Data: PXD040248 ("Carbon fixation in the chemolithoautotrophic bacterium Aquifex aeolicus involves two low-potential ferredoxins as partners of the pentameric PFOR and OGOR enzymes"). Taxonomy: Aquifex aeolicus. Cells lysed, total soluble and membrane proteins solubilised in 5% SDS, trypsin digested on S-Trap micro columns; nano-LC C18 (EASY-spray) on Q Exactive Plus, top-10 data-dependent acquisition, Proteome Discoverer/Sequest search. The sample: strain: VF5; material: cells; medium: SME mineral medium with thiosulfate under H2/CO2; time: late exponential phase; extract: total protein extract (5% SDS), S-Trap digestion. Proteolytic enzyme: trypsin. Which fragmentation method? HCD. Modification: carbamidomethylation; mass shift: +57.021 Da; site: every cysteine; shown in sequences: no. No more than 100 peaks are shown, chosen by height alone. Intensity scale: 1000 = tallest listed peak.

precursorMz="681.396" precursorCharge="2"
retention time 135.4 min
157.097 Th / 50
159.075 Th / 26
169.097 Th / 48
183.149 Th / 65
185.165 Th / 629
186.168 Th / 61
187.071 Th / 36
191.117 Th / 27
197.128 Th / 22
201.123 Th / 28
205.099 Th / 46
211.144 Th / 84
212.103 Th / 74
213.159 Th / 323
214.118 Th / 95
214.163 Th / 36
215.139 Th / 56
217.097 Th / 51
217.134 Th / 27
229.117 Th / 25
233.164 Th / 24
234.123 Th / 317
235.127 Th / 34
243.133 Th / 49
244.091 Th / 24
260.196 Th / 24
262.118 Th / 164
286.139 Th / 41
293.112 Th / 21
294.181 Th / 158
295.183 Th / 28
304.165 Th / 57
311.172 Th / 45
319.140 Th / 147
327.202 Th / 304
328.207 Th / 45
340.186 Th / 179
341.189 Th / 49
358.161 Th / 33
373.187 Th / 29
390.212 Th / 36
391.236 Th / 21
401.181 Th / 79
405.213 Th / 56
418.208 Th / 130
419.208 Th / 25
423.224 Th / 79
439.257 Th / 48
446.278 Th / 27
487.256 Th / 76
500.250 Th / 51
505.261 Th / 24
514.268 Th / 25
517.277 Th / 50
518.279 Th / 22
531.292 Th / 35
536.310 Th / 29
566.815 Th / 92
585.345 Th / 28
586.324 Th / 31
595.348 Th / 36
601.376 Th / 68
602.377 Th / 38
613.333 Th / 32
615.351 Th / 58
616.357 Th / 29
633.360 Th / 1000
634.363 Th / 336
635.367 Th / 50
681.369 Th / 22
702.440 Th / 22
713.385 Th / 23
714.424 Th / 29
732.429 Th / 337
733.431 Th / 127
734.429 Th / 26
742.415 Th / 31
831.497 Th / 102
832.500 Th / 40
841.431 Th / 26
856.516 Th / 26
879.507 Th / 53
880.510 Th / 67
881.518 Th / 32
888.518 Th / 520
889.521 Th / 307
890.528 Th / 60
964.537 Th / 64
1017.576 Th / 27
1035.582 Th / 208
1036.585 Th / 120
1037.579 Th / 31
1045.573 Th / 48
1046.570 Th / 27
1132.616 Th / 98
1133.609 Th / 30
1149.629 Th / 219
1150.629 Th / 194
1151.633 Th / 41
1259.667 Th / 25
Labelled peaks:
y2 294.181
y3 423.224
y4 536.310
y5 633.360
y6 732.429
y7 831.497
y8 888.518
y9 1035.582
y10 1149.629
b2 213.159
b3 327.202
b5 531.292
y3-H2O 405.213
y5-H2O 615.351
y6-H2O 714.424
y9-H2O 1017.576
b5-NH3 514.268
b6-NH3 613.333
a2 185.165
internal-GV 157.097
internal-PL-CO 183.149
internal-VP 197.128
internal-PL 211.144
internal-VN 214.118
internal-LE-CO 215.139
internal-NF-CO 234.123
internal-LE 243.133
internal-NF 262.118
internal-FGV 304.165
internal-NFG 319.140
internal-PLE 340.186
internal-VNFG 418.208
internal-VPLE 439.257
internal-PLEF 487.256
a2 iso1 186.168
b2 iso1 214.163
internal-NF-CO iso1 235.127
y2 iso1 295.183
b3 iso1 328.207
internal-PLE iso1 341.189
internal-VNFG iso1 419.208
y5-H2O iso1 616.357
y5 iso1 634.363
y5 iso2 635.367
y6 iso1 733.431
y6 iso2 734.429
y7 iso1 832.500
y8 iso1 889.521
y8 iso2 890.528
y9 iso1 1036.585
y10 iso1 1150.629
y10 iso2 1151.633
Best hit: LVNFGVVPLEFK
Assignment confidence: 0.99
Close rivals: n/a
PTMs: none
Molecular formula: C67H104N14O16
Calculated monoisotopic mass: 1360.7755 Da
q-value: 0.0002
Order taken from the database: L1-V2, F11-K12